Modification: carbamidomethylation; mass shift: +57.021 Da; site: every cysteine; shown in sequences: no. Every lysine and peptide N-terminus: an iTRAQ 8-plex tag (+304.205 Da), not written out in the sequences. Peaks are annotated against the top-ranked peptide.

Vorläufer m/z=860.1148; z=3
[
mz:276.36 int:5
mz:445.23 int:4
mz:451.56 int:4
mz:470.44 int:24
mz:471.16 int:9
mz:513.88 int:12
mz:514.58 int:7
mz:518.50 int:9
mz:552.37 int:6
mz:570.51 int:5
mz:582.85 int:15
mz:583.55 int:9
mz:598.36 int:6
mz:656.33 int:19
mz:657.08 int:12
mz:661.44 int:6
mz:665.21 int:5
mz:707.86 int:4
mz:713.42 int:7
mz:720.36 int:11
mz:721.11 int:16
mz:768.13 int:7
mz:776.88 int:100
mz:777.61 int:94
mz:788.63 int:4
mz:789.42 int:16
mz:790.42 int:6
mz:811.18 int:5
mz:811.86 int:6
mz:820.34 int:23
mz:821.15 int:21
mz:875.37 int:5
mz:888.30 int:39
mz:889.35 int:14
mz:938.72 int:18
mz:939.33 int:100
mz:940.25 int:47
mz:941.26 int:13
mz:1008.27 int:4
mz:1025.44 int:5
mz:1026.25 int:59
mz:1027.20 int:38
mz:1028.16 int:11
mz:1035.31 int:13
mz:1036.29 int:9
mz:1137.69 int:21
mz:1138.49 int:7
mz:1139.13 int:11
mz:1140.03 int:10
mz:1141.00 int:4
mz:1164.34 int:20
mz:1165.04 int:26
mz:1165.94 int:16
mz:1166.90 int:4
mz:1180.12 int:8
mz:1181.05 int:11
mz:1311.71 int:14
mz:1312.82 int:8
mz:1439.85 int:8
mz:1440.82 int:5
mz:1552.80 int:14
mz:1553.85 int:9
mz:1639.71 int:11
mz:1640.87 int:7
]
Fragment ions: 470.44 = y5++ | 513.88 = y6++ | 570.51 = y7++ | 582.85 = b7++ | 598.36 = y2+ | 656.33 = b8++ | 661.44 = b3+ | 707.86 = y9++ | 713.42 = y3+ | 720.36 = b9++ | 776.88 = b10++ | 789.42 = b4+ | 790.42 = b4+ isotope | 820.34 = b11++ | 888.30 = b5+ | 889.35 = b5+ isotope | 939.33 = y5+ | 940.25 = y5+ isotope | 1008.27 = y6-H2O+ | 1026.25 = y6+ | 1027.20 = y6+ isotope | 1035.31 = b6+ | 1036.29 = b6+ isotope | 1164.34 = b7+ | 1311.71 = b8+ | 1312.82 = b8+ isotope | 1439.85 = b9+ | 1440.82 = b9+ isotope | 1552.80 = b10+ | 1553.85 = b10+ isotope | 1639.71 = b11+ | 1640.87 = b11+ isotope
Candidate sequences: {"ENLQVFEFQLSPEDM(+15.99)K": 0.99}
Mods: oxidation on M15; Elemental formula: C101[13C]14H180N26[15N]2O36S; Calculated monoisotopic mass: 2577.3246 Da; Precursor mass error: -0.8 ppm; Matched intensity: 63%; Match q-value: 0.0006; Neutral mass: 2577.323 Da

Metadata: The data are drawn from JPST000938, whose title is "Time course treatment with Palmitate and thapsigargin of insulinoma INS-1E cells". The material is from Rattus rattus. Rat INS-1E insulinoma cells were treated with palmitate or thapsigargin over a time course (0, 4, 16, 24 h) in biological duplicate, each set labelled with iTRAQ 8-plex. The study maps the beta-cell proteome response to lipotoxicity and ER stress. The sample: material: INS-1E insulinoma cells; strain: INS-1E. Digestion protease: trypsin. These are CID spectra acquired on LTQ Orbitrap Velos. MS2 resolution: low (0.5 m/z tolerance).